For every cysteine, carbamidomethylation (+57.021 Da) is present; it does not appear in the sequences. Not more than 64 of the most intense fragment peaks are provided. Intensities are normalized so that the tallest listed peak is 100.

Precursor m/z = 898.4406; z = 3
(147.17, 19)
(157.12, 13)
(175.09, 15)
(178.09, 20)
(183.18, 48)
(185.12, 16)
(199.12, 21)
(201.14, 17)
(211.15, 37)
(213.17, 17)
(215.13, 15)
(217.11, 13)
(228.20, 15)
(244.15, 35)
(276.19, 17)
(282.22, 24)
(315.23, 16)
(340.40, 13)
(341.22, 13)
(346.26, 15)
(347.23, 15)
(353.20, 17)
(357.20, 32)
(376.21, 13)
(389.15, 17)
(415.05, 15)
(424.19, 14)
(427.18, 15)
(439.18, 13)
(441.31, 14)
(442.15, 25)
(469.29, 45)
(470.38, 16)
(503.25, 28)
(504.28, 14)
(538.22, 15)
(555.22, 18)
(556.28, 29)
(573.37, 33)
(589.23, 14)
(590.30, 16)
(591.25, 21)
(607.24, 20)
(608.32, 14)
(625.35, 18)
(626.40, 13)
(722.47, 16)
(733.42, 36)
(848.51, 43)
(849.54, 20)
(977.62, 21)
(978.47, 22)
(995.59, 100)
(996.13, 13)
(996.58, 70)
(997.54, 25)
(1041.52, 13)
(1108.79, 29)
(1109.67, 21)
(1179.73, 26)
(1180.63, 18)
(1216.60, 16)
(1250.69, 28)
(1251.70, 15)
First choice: SSSLSEPLEESSPIAAIFDTENLEK
Reliability: secure, 99%
Mods: none
Chemical formula: C116H185N27O46
Precursor error: +1.2 ppm
Intensity explained: 37%
Bonds covered: 11 of 24
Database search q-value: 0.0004
Observed mass: 2692.300 Da
Stretches of unproven order: L4-E6, P7-I14, A16-I17, T20-E21, N22-L23
Identified fragments: 995.59 is y8 | 848.51 is y7 | 733.42 is y6 | 244.15 is b3-H2O | 573.37 is b6-H2O | 357.20 is b4-H2O | 503.25 is y4 | 1250.69 is y11 | 1179.73 is y10 | 591.25 is b6 | 849.54 is y7 isotope | 147.17 is y1 | 1180.63 is y10 isotope | 276.19 is y2 | 1216.60 is y22++ | 175.09 is b2 | 1251.70 is y11 isotope | 157.12 is b2-H2O | 1041.52 is b10-H2O

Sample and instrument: Protease: trypsin. Fragmentation | HCD. Fragment m/z values are accurate only to about 0.5.